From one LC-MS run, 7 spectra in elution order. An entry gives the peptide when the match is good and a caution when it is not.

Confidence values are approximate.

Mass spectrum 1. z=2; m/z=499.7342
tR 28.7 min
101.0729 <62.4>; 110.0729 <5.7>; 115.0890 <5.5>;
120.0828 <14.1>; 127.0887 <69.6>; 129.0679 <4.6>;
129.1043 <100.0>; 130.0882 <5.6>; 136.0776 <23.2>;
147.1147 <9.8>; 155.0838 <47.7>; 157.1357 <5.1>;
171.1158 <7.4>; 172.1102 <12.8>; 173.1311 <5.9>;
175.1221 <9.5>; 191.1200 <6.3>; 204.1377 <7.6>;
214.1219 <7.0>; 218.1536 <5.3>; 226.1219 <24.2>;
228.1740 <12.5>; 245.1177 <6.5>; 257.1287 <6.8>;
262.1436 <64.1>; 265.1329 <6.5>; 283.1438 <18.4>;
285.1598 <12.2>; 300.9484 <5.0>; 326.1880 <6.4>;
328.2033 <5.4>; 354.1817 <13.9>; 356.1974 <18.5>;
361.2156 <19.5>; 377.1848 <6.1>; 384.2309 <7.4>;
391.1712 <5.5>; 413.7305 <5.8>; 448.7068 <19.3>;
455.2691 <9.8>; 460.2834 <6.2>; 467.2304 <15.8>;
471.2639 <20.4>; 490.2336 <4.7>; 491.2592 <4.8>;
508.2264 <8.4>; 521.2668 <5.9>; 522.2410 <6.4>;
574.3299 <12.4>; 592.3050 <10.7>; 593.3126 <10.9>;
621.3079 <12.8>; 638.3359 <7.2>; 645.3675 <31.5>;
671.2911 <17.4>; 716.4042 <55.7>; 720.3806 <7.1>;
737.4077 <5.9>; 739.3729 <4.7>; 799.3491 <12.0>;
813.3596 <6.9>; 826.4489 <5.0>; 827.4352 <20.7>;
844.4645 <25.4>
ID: TPQYMSDR selected as M+1
Estimated confidence: probable
Peak labels: y1 (175.1221); y3 (377.1848); y4 (508.2264); y5 (671.2911); y6 (799.3491); y7(2+) (448.7068); b4 (490.2336); y6-H2O(2+) (391.1712); a2 (171.1158); immonium Q (101.0729); immonium Y (136.0776)

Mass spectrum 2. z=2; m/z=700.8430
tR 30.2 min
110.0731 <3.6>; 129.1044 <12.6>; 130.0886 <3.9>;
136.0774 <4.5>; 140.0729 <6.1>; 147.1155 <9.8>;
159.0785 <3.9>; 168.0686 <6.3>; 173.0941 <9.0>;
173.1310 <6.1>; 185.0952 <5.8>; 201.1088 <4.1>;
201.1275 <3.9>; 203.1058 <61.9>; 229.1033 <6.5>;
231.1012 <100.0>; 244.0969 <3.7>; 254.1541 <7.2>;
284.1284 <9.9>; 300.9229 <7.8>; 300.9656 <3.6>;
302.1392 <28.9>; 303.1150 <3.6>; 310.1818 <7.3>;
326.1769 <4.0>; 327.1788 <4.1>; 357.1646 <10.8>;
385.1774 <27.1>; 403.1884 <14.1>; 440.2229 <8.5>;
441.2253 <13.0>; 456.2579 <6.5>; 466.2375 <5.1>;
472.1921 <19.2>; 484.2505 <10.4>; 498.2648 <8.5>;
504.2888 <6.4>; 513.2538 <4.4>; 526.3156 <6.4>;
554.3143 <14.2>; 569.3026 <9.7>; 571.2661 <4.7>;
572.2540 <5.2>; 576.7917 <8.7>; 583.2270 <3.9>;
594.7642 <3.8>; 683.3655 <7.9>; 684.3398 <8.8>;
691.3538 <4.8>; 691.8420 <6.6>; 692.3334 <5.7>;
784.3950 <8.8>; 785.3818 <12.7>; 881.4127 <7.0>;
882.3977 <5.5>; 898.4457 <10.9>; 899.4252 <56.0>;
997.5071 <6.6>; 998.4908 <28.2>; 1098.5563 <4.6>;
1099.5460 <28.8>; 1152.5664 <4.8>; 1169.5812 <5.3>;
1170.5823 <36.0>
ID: TEATVNTN[Deamidated]ASTYK
Estimated confidence: probable
Peak labels: y1 (147.1155); y2 (310.1818); y4 (498.2648); y5 (569.3026); y7 (785.3818); y8 (899.4252); y9 (998.4908); y10 (1099.5460); y11 (1170.5823); b2 (231.1012); b3 (302.1392); b4 (403.1884); y1-H2O (129.1044); y1-NH3 (130.0886); y8-H2O (881.4127); y8-NH3 (882.3977); y11-H2O (1152.5664); y11-H2O(2+) (576.7917); b3-H2O (284.1284); b4-H2O (385.1774); b5-H2O (484.2505); a2 (203.1058); precursor-H2O(2+) (691.8420); precursor-NH3(2+) (692.3334); int(AS) (159.0785); int(AT) (173.0941); int(TV-CO) (173.1310); int(TV) (201.1275); immonium Y (136.0774)

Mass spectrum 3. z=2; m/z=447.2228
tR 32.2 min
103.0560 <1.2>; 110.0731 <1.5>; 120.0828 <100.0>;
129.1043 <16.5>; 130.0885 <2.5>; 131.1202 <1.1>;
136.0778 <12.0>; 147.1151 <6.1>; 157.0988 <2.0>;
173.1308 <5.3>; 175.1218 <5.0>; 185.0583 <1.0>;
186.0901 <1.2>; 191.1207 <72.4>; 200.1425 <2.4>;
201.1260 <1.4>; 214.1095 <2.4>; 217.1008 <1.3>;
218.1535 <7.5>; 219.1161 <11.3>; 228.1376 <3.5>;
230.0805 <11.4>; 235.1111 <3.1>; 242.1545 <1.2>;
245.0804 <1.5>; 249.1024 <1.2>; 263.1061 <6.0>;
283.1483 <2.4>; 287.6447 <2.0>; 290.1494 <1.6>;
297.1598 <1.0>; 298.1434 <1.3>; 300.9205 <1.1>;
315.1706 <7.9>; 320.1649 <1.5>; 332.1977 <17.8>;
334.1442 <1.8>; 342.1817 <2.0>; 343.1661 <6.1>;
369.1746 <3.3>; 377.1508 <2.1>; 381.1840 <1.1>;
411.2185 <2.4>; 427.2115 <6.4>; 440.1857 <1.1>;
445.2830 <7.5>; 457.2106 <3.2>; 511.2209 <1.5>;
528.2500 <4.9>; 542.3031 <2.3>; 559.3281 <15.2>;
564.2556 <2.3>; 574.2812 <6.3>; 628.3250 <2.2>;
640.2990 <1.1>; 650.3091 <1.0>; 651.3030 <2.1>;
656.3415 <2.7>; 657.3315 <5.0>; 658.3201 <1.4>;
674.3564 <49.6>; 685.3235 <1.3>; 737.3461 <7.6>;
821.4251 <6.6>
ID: GVYFHDR
Estimated confidence: possible
Peak labels: y1 (175.1218); y2 (290.1494); y3 (427.2115); y4 (574.2812); y4(2+) (287.6447); y5 (737.3461); y5(2+) (369.1746); b2 (157.0988); b3 (320.1649); a2 (129.1043); immonium H (110.0731); immonium F (120.0828); immonium Y (136.0778)

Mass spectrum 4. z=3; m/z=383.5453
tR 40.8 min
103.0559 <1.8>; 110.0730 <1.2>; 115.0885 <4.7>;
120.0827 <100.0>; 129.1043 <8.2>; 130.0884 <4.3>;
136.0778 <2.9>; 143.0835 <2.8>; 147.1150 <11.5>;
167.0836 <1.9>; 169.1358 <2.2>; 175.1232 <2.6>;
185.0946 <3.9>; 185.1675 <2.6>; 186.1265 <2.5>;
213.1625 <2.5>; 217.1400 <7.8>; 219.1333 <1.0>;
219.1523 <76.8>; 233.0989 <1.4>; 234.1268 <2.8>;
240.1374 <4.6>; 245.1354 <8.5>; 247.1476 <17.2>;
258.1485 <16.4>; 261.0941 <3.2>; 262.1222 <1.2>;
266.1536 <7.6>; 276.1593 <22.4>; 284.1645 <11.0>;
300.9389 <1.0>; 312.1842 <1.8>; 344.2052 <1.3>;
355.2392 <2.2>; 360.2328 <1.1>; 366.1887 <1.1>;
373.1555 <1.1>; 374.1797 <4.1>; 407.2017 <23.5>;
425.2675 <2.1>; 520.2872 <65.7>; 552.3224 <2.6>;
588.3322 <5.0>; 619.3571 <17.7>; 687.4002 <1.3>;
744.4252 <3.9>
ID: AANFGVYIHR selected as M+1
Estimated confidence: likely
Peak labels: y1 (175.1232); y2 (312.1842); y3 (425.2675); y4 (588.3322); y5 (687.4002); y5(2+) (344.2052); y6 (744.4252); b2 (143.0835); a2 (115.0885); immonium H (110.0730); immonium F (120.0827); immonium Y (136.0778)

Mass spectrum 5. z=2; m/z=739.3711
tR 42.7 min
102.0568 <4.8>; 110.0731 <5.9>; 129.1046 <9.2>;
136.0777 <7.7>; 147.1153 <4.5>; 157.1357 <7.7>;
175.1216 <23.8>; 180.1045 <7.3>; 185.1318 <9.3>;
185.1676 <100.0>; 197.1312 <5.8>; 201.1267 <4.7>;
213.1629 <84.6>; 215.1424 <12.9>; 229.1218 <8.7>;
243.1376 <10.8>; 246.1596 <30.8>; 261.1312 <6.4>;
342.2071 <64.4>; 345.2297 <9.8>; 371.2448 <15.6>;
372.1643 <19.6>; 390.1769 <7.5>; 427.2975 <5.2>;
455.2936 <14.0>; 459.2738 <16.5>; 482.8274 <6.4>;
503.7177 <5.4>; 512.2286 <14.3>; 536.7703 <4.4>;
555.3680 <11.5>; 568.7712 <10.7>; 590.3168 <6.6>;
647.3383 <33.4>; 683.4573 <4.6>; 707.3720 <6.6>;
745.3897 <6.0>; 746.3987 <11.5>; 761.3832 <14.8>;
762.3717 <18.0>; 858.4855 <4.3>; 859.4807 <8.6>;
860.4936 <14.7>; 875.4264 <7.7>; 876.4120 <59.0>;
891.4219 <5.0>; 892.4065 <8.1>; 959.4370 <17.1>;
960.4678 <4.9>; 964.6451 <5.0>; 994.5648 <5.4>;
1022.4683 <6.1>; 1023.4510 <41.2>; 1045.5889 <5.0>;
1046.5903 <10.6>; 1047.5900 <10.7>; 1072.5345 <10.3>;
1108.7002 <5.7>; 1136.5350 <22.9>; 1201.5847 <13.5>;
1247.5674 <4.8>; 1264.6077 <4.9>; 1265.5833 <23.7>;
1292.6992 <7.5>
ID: LVELM[Oxidation]NN[Deamidated]GMNVAR
Estimated confidence: likely
Lower-ranked matches: LVELM[Oxidation]N[Deamidated]NGMNVAR, unlikely
Too few site-determining ions to place the modification firmly.
Peak labels for the first candidate: y1 (175.1216); y2 (246.1596); y3 (345.2297); y4 (459.2738); y5 (590.3168); y6 (647.3383); y7 (762.3717); y8 (876.4120); y9 (1023.4510); y9(2+) (512.2286); y10 (1136.5350); y10(2+) (568.7712); y11 (1265.5833); b2 (213.1629); b3 (342.2071); b4 (455.2936); y9-NH3(2+) (503.7177); y10-CH4SO (1072.5345); y10-CH4SO(2+) (536.7703); y11-CH4SO (1201.5847); y11-H2O (1247.5674); a2 (185.1676); a4 (427.2975); precursor-CH4SO(2+) (707.3720); int(VE-CO) (201.1267); int(EL-CO) (215.1424); int(VE) (229.1218); int(EL) (243.1376); int(LM[Oxidation]) (261.1312); int(ELM[Oxidation]-H2O) (372.1643); int(ELM[Oxidation]) (390.1769); immonium E (102.0568)

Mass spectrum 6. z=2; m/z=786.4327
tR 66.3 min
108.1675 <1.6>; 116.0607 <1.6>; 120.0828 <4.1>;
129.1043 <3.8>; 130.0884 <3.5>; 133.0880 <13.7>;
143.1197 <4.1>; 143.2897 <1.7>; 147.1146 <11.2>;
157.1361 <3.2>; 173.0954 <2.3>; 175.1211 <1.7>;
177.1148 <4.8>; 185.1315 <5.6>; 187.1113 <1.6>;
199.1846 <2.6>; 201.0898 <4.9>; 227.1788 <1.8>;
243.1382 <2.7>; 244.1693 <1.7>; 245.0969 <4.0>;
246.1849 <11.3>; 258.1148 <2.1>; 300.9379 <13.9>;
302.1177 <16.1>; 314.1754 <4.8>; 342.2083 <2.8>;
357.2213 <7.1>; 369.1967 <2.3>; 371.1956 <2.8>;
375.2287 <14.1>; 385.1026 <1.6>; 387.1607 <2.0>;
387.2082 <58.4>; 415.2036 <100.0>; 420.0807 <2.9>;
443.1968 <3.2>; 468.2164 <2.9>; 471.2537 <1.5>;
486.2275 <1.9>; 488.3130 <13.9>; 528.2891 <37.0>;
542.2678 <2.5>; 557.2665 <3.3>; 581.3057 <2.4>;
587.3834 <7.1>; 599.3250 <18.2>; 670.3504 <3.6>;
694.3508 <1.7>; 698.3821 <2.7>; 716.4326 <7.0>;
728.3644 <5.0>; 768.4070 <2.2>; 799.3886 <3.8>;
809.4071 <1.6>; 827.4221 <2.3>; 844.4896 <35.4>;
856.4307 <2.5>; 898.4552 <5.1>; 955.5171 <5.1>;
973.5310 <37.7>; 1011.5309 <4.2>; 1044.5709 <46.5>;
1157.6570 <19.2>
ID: FN[Ammonia-loss]GILAEGAEVIEVK
Estimated confidence: likely
Peak labels: y1 (147.1146); y2 (246.1849); y3 (375.2287); y4 (488.3130); y5 (587.3834); y6 (716.4326); y8 (844.4896); y9 (973.5310); y10 (1044.5709); y11 (1157.6570); b2 (245.0969); b3 (302.1177); b4 (415.2036); b5 (528.2891); b6 (599.3250); b7 (728.3644); b9 (856.4307); y1-H2O (129.1043); y1-NH3 (130.0884); y3-H2O (357.2213); y9-H2O (955.5171); a4 (387.2082); int(LA-CO) (157.1361); int(AE-CO) (173.0954); int(LA) (185.1315); int(IL-CO) (199.1846); int(AE) (201.0898); int(IL) (227.1788); int(IE) (243.1382); int(LAE) (314.1754); int(EVI) (342.2083); int(LAEG) (371.1956); int(EVIE) (471.2537); immonium F (120.0828)

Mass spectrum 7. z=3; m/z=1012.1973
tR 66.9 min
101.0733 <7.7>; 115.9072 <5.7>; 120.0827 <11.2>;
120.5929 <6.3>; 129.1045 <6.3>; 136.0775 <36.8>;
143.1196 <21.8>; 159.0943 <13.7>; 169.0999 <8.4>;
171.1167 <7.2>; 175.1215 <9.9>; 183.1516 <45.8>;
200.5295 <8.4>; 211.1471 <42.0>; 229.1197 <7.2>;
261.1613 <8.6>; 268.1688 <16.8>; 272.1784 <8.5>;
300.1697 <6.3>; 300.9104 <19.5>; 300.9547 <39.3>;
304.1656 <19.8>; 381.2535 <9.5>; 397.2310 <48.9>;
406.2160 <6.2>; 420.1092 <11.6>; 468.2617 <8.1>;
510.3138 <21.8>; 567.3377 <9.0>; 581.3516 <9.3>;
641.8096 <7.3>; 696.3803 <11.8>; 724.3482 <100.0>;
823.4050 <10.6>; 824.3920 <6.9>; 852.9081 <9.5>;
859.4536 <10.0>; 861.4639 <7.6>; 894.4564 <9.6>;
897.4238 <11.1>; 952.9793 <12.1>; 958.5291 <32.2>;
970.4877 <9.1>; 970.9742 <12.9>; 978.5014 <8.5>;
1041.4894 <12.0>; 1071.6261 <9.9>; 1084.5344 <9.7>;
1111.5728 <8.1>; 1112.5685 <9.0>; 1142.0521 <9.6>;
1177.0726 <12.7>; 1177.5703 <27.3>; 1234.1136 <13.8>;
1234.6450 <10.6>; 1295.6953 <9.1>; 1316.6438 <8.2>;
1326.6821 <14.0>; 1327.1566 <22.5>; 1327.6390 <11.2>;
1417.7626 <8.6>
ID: AVPIWIADYVLSTYGTGAIM[Oxidation]AVPAHDER selected as M+2
Estimated confidence: probable
Peak labels: y1 (175.1215); y2 (304.1656); y6 (724.3482); y7 (823.4050); y8 (894.4564); y9 (1041.4894); y12(2+) (641.8096); y16(2+) (852.9081); y18(2+) (952.9793); y22(2+) (1177.0726); y24(2+) (1326.6821); b2 (171.1167); b3 (268.1688); b4 (381.2535); b5 (567.3377); a2 (143.1196); int(PIW) (397.2310); int(PIWI) (510.3138); int(PIWIA) (581.3516); int(PIWIAD) (696.3803); immonium Y (136.0775); immonium W (159.0943); y22(2+) isotope (1177.5703)

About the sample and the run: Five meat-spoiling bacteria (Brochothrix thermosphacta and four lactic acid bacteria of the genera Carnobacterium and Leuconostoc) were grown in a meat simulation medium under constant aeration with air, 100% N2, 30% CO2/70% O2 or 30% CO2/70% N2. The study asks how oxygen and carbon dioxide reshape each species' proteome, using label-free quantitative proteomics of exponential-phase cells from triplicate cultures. Sample conditions: material: bacterial cells; medium: meat simulation medium; time: exponential growth phase. The proteins underwent trypsin digestion. Acquisition details: instrument Q Exactive HF-X, fragmentation HCD.